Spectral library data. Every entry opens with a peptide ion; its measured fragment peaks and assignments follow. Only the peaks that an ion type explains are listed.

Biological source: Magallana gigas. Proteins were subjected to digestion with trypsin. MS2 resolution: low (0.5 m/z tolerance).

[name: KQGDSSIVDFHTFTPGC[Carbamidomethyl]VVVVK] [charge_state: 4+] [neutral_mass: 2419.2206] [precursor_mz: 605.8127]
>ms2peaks
429.46 [75] y8++ or b4
444.40 [7] y4
479.98 [8] y9++
543.46 [10] y5
569.09 [10] y15+++
703.48 [8] y6
716.30 [15] b7
731.75 [12] b13++
760.48 [12] y7
773.59 [19] b14-H2O++
782.59 [100] b14++
803.58 [12] y14++
853.23 [24] y15++
857.46 [19] y8
$$$$
Assignment confidence: 99%